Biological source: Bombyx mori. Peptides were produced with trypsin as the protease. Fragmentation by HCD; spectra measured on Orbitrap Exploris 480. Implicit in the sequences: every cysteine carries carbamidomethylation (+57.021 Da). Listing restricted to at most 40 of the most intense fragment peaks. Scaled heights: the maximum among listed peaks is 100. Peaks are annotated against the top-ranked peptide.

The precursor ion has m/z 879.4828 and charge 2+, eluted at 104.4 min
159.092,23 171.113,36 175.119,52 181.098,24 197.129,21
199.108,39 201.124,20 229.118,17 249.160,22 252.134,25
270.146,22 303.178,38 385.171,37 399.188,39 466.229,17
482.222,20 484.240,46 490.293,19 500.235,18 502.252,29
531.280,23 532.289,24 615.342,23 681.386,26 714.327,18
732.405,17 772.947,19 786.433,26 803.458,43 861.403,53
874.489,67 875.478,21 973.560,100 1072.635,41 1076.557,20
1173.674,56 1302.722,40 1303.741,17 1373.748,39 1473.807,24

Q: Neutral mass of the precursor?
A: The calculation (m/z − 1.00728) × 2 returns 1756.951 Da.

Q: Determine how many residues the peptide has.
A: 17 residues long.

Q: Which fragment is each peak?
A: y4 = 490.293, y6 +EI = 732.405, y7 +A = 803.458, y8 +A = 874.489, y9 +V = 973.560, y10 +V = 1072.635, y11 +T = 1173.674, y12 +E = 1302.722, y13 +A = 1373.748, y15 2+ +PT = 786.433, int. PTA-H2O = 252.134, int. PTA = 270.146, int. PTAE = 399.188, int. PTAET = 500.235

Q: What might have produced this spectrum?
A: VSPTAETVVAAEIETLK
Confidence: 99%
Close rivals: -

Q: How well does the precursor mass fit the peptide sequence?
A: Theoretical m/z = 879.4802, thus error = +3.0 ppm.

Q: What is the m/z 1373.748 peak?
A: The signal at m/z 1373.748 is annotated y13: the last 13 residues (AETVVAAEIETLK), charge 1+.